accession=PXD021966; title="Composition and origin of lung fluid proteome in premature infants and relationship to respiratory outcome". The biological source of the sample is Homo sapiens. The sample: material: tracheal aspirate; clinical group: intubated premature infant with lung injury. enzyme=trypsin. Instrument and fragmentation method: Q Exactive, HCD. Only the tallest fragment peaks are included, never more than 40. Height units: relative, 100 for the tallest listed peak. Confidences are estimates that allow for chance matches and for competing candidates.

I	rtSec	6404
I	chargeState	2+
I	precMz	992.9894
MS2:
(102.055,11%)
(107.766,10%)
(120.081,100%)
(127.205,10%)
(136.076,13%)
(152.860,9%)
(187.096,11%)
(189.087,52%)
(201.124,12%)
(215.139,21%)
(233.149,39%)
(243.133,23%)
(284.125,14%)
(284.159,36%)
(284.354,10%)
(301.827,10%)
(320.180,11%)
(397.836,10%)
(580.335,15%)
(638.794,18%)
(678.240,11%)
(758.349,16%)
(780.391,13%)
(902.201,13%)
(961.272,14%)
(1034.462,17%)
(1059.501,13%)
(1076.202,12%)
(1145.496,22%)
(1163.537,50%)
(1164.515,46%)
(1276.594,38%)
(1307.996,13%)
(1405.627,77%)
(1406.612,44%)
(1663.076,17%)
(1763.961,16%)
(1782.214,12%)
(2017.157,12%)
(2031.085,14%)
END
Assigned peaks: 233.149 is y2 +TI, 320.180 is y3 +S, 580.335 is y5 +FL, 243.133 is b2 +LE, 758.349 is b7, 1034.462 is b9 +FE, 1276.594 is b11 +EL, 1405.627 is b12 +E, 1145.496 is b10-H2O, 215.139 is a2, 189.087 is internal ST, 201.124 is internal LS, 102.055 is imm E, 120.081 is imm F
Best candidate: LEGLTDEFEELEFLSTI, fairly confident, 90%
PTMs: none
Source protein: Acidic leucine-rich nuclear phosphoprotein 32 family member A (ANP32A, P39687)
Residues: 34-50
Precursor neutral mass: 1983.964 Da
Specificity: one end was not made by the enzyme
Order not shown by the fragments: L1-E2, G3-E7, F8-E9, E10-L11, F13-L14, T16-I17